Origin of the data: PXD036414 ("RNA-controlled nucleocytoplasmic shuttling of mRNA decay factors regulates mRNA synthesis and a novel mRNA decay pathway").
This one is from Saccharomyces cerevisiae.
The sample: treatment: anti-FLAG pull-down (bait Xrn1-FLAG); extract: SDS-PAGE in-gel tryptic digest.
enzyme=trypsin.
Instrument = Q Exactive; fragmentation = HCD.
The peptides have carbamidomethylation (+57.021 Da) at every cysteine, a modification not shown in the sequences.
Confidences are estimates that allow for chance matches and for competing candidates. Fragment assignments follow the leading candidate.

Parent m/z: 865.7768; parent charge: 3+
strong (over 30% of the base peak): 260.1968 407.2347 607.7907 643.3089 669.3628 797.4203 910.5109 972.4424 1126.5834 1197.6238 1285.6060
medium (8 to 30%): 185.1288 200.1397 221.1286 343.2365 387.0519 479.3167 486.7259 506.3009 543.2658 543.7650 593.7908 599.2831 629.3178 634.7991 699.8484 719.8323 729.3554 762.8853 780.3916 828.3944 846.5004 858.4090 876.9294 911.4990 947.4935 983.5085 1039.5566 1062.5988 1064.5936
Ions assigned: 260.1968 (y(2) +LK); 407.2347 (y(3) +M[+15.9949]); 506.3009 (y(4) +V); 669.3628 (y(5) +Y); 797.4203 (y(6) +Q); 910.5109 (y(7) +I); 1039.5566 (y(8) +E); 1126.5834 (y(9) +S); 1197.6238 (y(10) +A); 729.3554 (b(6)); 858.4090 (b(7) +E); 972.4424 (b(8) +N); 486.7259 (b(8)++); 543.2658 (b(9)++ +L); 607.7907 (b(10)++ +E); 1285.6060 (b(11) +A); 643.3089 (b(11)++); 699.8484 (b(12)++ +L); 343.2365 (y(3)-CH4SO); 780.3916 (y(6)-NH3); 599.2831 (b(10)-NH3++); 634.7991 (b(11)-NH3++); 185.1288 (internal AL); 543.7650 (b(9)++ iso1)
Assignment: KPM[+15.9949]NEIENLEALASEIQYVM[+15.9949]LK
P(correct): 99%
Formula: C113H187N27O38S2
Monoisotopic mass: 2594.2972 Da
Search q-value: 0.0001
Stretches of unproven order: K1-I6, L21-K22